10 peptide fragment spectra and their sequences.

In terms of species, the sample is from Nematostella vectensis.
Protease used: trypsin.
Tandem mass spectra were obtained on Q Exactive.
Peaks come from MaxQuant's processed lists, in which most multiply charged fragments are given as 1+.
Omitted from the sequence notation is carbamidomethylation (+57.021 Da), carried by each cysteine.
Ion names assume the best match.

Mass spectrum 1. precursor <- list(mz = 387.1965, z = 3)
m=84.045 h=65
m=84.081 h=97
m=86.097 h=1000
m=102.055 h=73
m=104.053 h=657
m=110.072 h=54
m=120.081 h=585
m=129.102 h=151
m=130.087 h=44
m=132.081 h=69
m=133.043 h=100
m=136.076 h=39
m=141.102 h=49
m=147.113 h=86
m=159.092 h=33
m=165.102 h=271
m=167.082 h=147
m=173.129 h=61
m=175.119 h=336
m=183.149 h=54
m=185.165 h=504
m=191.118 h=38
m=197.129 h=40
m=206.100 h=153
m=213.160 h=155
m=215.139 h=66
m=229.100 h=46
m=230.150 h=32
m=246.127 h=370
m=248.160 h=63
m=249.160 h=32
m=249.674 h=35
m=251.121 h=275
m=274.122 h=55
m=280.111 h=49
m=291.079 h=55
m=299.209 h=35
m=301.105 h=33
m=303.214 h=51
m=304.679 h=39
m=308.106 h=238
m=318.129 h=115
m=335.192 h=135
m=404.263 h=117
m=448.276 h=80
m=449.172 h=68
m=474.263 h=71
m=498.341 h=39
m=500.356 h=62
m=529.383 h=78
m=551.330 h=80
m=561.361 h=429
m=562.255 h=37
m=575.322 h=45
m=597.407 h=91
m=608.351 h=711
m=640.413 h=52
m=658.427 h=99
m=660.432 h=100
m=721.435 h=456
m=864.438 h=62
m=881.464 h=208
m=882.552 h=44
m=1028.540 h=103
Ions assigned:
175.119,y1
303.214,y2
404.263,y3
551.330,y4
608.351,y5
304.679,y5 2+
721.435,y6
881.464,y7
1028.540,y8
864.438,y7-NH3
251.121,a2
230.150,int TK
246.127,int CI-CO
274.122,int CI
280.111,int FC-CO
308.106,int FC
84.081,imm(K-NH3)
86.097,imm(L/I)
104.053,imm(M)
120.081,imm(F)
133.043,imm(C(cam))
Plausible peptides:
1) MFCIGFTKR (confidence 99%)
Elemental formula: C52H82N14O12S2; Theoretical neutral mass: 1158.5678 Da; Stretches of unproven order: none

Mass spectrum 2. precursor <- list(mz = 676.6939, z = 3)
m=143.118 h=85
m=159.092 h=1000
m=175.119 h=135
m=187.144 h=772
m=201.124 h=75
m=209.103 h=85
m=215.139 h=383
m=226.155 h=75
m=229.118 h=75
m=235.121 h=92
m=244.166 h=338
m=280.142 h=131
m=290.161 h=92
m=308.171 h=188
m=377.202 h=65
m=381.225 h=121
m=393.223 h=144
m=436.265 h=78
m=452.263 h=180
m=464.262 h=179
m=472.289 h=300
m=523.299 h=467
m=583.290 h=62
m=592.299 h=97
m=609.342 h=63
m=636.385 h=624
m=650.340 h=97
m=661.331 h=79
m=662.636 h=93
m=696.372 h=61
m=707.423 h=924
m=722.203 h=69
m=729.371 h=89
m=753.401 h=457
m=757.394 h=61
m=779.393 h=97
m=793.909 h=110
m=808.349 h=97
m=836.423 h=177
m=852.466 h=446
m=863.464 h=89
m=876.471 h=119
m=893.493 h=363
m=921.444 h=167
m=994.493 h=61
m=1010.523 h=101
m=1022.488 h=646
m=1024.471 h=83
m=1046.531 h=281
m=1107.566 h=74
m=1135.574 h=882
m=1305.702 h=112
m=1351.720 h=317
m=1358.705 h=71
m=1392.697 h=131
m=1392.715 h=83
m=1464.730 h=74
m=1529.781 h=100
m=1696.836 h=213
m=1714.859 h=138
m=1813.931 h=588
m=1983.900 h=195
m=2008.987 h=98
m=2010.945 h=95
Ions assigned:
244.166,y2
381.225,y3
452.263,y4
523.299,y5
636.385,y6
707.423,y7
893.493,y8
1392.715,y13
1529.781,y14
793.909,y15 2+
1714.859,y16
1813.931,y17
215.139,b2
836.423,b8
1022.488,b10
1135.574,b11
661.331,b12 2+
1392.697,b13
753.401,b14 2+
226.155,y2-H2O
876.471,y8-NH3
1696.836,y16-H2O
187.144,a2
994.493,a10
209.103,int HA
235.121,int HP
280.142,int AAH
393.223,int LAAH
159.092,imm(W)
Plausible peptides:
1) TIVQGHAEGELWALAAHPK (confidence 99%)
Elemental formula: C92H142N26O26; Theoretical neutral mass: 2027.0589 Da; Stretches of unproven order: T1-I2, A7-E8, G9-E10, P18-K19

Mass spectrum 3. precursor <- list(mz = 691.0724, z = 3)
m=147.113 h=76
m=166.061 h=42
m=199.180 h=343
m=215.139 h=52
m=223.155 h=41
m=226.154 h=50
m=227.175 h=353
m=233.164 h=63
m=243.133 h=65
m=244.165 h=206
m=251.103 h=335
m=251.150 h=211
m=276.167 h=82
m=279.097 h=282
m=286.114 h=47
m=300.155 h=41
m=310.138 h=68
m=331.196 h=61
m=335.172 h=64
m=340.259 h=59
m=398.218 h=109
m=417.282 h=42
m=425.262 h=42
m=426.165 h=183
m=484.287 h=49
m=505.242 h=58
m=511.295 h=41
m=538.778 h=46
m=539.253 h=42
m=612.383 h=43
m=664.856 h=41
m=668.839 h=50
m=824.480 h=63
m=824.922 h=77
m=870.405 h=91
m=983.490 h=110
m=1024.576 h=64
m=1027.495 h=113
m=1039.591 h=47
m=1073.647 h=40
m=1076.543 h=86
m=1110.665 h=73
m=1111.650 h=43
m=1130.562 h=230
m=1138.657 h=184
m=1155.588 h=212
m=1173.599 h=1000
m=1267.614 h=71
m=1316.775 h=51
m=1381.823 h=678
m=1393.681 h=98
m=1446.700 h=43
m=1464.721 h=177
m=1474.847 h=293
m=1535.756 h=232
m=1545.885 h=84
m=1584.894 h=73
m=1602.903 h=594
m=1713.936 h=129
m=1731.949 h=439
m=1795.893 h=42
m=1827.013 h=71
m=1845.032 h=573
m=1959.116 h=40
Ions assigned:
147.113,y1
417.282,y4
1073.647,y10
1316.775,y13
1474.847,y15
1545.885,y16
1602.903,y17
1731.949,y18
1845.032,y19
227.175,b2
340.259,b3
1584.894,y17-H2O
1713.936,y18-H2O
1827.013,y19-H2O
199.180,a2
300.155,int LEG
Plausible peptides:
1) ILLEGAGTSGVGHHIVLAAKK (confidence 90%)
Elemental formula: C93H159N27O26; Theoretical neutral mass: 2070.1950 Da; Stretches of unproven order: G7-T8, S9-V11, G12-L17, A18-K20

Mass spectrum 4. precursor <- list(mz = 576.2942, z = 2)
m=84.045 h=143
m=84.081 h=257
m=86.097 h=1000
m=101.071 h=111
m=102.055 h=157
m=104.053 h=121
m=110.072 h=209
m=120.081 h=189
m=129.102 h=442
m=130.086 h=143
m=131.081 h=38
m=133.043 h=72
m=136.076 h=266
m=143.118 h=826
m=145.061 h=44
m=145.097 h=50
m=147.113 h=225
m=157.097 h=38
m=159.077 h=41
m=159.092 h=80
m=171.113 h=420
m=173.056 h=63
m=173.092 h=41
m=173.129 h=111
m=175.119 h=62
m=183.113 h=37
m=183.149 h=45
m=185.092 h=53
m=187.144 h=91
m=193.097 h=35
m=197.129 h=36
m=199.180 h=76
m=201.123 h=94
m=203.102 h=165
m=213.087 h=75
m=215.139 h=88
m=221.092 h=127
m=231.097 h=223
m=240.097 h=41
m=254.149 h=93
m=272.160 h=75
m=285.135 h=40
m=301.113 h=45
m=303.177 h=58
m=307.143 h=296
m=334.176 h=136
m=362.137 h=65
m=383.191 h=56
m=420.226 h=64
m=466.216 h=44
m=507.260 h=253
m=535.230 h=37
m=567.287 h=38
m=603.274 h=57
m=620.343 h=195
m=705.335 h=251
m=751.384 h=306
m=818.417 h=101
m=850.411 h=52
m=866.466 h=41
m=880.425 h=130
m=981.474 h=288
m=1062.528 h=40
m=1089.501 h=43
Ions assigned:
147.113,y1
307.143,y2
420.226,y3
507.260,y4
620.343,y5
751.384,y6
880.425,y7
981.474,y8
171.113,b2
272.160,b3
129.102,y1-H2O
130.086,y1-NH3
1062.528,y9-H2O
254.149,b3-H2O
383.191,b4-H2O
143.118,a2
567.287,parent-H2O 2+
173.129,int VT-CO
183.113,int VT-H2O
201.123,int VT
203.102,int TE-CO
213.087,int TE-H2O
231.097,int TE
362.137,int TEM
84.045,imm(E-H2O)
84.081,imm(K-NH3)
86.097,imm(L/I)
102.055,imm(E)
104.053,imm(M)
133.043,imm(C(cam))
Plausible peptides:
1) AVTEMLSICK (confidence 99%)
Elemental formula: C48H86N12O16S2; Theoretical neutral mass: 1150.5726 Da; Stretches of unproven order: A1-V2

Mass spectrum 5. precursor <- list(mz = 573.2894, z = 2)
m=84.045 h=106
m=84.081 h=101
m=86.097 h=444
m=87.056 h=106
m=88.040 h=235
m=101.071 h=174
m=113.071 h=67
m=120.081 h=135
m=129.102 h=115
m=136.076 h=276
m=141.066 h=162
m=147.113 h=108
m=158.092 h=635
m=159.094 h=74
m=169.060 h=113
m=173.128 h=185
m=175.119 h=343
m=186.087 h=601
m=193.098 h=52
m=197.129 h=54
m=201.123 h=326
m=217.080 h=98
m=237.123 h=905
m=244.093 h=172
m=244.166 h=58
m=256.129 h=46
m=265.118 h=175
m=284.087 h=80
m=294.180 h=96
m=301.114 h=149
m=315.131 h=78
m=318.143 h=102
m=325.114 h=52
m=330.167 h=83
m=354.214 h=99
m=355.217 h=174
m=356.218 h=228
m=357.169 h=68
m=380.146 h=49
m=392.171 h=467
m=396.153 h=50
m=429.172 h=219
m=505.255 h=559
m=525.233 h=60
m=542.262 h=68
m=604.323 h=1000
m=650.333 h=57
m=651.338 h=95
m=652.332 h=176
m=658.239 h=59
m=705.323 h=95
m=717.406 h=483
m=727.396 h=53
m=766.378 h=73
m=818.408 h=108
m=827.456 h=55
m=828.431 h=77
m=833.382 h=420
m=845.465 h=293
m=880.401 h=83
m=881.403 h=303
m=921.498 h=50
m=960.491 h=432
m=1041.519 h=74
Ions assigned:
175.119,y1
392.171,y3
505.255,y4
604.323,y5
717.406,y6
845.465,y7
960.491,y8
186.087,b2
301.114,b3
429.172,b4
542.262,b5
169.060,b2-NH3
284.087,b3-NH3
525.233,b5-NH3
87.056,a1
158.092,a2
244.093,int DQ
315.131,int ADQ
84.045,imm(Q-NH3)
86.097,imm(L/I)
88.040,imm(D)
101.071,imm(Q)
159.094,a2 isotope
Plausible peptides:
1) NADQIVLGCR (confidence 99%)
Elemental formula: C46H80N16O16S; Theoretical neutral mass: 1144.5659 Da; Stretches of unproven order: N1-A2, G8-C9

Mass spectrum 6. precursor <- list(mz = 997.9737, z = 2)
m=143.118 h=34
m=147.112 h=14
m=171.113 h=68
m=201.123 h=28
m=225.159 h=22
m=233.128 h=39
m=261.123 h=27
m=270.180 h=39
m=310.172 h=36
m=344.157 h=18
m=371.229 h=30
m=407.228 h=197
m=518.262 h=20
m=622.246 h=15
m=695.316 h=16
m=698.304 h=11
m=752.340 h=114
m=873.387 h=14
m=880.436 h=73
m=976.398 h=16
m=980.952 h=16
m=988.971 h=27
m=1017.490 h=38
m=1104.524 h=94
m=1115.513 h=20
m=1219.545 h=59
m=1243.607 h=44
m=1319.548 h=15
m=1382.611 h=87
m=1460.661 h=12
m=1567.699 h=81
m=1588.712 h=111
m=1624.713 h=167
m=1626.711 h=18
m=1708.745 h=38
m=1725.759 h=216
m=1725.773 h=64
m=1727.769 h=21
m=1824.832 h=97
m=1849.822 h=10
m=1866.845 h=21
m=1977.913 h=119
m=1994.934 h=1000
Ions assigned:
147.112,y1
310.172,y2
407.228,y3
695.316,y5
752.340,y6
880.436,y7
1017.490,y8
1104.524,y9
1219.545,y10
1382.611,y11
1567.699,y13
1624.713,y14
1725.759,y15
1824.832,y16
171.113,b2
270.180,b3
371.229,b4
1115.513,b11
1243.607,b12
1460.661,b14
1588.712,b15
518.262,y4-NH3
1708.745,y15-NH3
143.118,a2
988.971,parent-H2O 2+
1994.934,parent
201.123,int VT
233.128,int PY-CO
261.123,int PY
344.157,int TGGQ
Plausible peptides:
1) GLVTGGQYDSHKGCQPYK (confidence 99%)
Elemental formula: C86H131N25O28S; Theoretical neutral mass: 1993.9316 Da; Stretches of unproven order: G1-L2, G6-Q7

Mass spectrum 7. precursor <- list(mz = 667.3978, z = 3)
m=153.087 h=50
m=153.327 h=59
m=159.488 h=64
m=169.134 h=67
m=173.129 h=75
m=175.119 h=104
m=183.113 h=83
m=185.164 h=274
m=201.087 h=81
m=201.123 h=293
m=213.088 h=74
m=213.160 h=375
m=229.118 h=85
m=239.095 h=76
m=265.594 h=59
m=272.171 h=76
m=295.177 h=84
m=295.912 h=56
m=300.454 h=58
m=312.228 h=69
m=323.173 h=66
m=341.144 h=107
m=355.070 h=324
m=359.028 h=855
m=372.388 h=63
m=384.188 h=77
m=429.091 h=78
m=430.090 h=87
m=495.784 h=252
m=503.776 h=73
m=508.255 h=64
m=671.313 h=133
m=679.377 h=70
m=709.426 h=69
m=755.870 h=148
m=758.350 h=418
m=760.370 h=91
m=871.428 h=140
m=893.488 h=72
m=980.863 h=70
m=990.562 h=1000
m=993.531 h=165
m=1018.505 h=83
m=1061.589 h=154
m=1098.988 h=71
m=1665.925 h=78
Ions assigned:
175.119,y1
679.377,y5
990.562,y8
495.784,y8 2+
1061.589,y9
213.160,b2
312.228,b3
185.164,a2
Plausible peptides:
1) VLVLGSGLTVAPTIEYLVR (confidence 90%)
Elemental formula: C93H158N22O26; Theoretical neutral mass: 1999.1718 Da; Stretches of unproven order: V1-L2, L4-V10, P12-I14, E15-V18

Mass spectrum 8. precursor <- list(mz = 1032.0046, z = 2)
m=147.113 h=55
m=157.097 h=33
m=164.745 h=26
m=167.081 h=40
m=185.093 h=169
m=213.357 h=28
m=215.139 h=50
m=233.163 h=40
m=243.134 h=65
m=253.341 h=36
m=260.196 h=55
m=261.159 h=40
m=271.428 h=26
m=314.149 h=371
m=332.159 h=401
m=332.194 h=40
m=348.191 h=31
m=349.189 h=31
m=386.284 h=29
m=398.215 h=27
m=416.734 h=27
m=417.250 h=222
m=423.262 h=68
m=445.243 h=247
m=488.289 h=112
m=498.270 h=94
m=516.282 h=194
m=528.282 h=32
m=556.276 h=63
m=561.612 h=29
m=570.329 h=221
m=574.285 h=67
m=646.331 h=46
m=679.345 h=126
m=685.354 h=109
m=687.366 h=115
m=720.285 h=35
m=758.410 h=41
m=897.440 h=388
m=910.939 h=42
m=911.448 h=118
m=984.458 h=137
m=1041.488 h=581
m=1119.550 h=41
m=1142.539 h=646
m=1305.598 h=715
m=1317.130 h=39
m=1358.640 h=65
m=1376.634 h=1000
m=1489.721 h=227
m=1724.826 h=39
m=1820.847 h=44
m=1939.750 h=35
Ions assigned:
147.113,y1
260.196,y2
423.262,y3
570.329,y4
685.354,y5
897.440,y7
984.458,y8
1041.488,y9
1142.539,y10
1305.598,y11
1376.634,y12
1489.721,y13
910.939,y16 2+
243.134,b2
574.285,b5
687.366,b6
758.410,b7
1358.640,y12-H2O
556.276,b5-H2O
215.139,a2
157.097,int PS-CO
167.081,int PS-H2O
185.093,int PS
233.163,int FI-CO
261.159,int FI
314.149,int PSF-H2O
332.159,int PSF
332.194,int FIA
348.191,int SFI
445.243,int PSFI
516.282,int PSFIA
679.345,int PSFIAY
Plausible peptides:
1) LEPSFIAYTGSPDDFYIK (confidence 99%)
Elemental formula: C98H139N19O30; Theoretical neutral mass: 2061.9935 Da; Stretches of unproven order: L1-E2, P3-F5, P12-D13

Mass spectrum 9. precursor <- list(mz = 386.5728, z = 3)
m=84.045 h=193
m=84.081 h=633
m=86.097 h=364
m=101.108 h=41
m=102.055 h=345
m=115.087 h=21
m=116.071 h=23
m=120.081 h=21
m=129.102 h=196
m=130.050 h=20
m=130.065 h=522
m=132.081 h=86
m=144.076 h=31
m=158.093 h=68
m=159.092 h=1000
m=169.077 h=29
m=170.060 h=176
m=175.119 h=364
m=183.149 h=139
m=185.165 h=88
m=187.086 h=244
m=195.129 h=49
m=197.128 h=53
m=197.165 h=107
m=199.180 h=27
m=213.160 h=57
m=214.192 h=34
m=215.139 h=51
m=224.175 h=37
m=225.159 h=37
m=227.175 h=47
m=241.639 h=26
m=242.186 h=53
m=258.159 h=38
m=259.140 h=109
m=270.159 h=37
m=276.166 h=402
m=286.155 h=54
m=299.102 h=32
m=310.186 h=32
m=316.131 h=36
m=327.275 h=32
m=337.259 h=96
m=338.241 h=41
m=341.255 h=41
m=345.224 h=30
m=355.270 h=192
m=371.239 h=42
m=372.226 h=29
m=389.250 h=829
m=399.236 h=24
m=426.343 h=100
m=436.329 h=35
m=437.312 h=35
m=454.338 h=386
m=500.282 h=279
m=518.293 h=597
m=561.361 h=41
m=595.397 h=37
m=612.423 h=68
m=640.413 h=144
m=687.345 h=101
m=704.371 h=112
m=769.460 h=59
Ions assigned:
175.119,y1
276.166,y2
389.250,y3
195.129,y3 2+
518.293,y4
704.371,y5
242.186,b2
355.270,b3
454.338,b4
640.413,b5
769.460,b6
158.093,y1-NH3
258.159,y2-H2O
259.140,y2-NH3
371.239,y3-H2O
372.226,y3-NH3
500.282,y4-H2O
687.345,y5-NH3
224.175,b2-H2O
225.159,b2-NH3
337.259,b3-H2O
338.241,b3-NH3
436.329,b4-H2O
437.312,b4-NH3
101.108,a1
214.192,a2
327.275,a3
426.343,a4
612.423,a5
185.165,int IV-CO
197.128,int LT-H2O
199.180,int LI-CO
213.160,int IV
215.139,int LT
227.175,int LI
286.155,int VW
316.131,int WE
399.236,int IVW
84.045,imm(E-H2O)
84.081,imm(K-NH3)
86.097,imm(L/I)
102.055,imm(E)
159.092,imm(W)
Plausible peptides:
1) KLIVWELTR (confidence 99%)
Elemental formula: C55H92N14O13; Theoretical neutral mass: 1156.6968 Da; Stretches of unproven order: K1-L2

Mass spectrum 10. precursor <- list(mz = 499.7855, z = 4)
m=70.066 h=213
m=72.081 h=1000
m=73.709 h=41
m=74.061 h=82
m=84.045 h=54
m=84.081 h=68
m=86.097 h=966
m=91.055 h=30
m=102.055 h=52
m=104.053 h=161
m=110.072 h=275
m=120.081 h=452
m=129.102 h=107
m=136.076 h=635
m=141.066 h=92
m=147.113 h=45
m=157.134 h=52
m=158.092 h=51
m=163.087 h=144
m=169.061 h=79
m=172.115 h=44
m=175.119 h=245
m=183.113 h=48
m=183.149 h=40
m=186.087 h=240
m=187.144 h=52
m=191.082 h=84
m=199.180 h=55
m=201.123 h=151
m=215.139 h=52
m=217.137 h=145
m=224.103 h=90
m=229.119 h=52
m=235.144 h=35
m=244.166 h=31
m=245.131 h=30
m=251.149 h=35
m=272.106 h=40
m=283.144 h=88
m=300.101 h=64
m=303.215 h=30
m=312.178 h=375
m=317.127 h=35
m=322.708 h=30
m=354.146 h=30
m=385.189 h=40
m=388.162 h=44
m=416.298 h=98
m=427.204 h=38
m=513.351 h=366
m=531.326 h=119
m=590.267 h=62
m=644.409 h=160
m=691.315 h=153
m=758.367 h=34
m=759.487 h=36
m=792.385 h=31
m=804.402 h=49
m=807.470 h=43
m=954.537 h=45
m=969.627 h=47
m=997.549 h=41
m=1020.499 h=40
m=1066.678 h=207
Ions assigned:
175.119,y1
303.215,y2
416.298,y3
513.351,y4
759.487,y6
969.627,y8
1066.678,y9
186.087,b2
317.127,b3
954.537,y16-NH3 2+
169.061,b2-NH3
300.101,b3-NH3
158.092,a2
183.113,int IS-H2O
201.123,int IS
217.137,int MI-CO
245.131,int MI
388.162,int SYH
70.066,imm(P)
72.081,imm(V)
84.081,imm(K-NH3)
86.097,imm(L/I)
104.053,imm(M)
110.072,imm(H)
120.081,imm(F)
136.076,imm(Y)
Plausible peptides:
1) ANMIISYHPPIFVPLKR (confidence 99%)
Elemental formula: C95H150N24O21S; Theoretical neutral mass: 1995.1128 Da; Stretches of unproven order: A1-N2, I4-H8, P10-I11, F12-V13